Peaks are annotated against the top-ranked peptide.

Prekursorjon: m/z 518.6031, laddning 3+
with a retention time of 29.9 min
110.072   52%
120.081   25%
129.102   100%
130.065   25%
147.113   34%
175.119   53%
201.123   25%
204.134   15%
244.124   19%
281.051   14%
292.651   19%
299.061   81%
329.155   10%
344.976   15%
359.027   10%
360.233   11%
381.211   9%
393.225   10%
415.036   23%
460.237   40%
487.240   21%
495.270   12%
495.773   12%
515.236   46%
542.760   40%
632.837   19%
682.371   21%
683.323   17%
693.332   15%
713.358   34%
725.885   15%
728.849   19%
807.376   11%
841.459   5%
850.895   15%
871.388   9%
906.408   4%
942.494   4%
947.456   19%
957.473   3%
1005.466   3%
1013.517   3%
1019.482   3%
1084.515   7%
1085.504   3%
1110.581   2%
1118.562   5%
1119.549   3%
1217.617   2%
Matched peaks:
y(1) +K	147.113
y(2) +G	204.134
y(8)	841.459
y(9) +T	942.494
y(11) +PA	1110.581
b(7)	713.358
y(1)-H2O	129.102
immonium F	120.081
Rank 1: KEDAPATKGGFTFGK, 0.90
Mods: none
Molecular formula: C70H108N18O22
Calculated monoisotopic mass: 1552.7886 Da
Precursor error: -0.7 ppm
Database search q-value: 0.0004
Protein: Nuclear pore complex protein Nup153 (Nup153, E9Q3G8)
Position in protein: 1061-1075
Measured neutral mass: 1552.787 Da

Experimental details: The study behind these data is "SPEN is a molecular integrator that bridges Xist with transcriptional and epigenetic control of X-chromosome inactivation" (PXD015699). Organism: Mus musculus. Enzymatic digestion was performed using trypsin. The mass spectrometer used was Q Exactive HF-X, with HCD as the fragmentation method.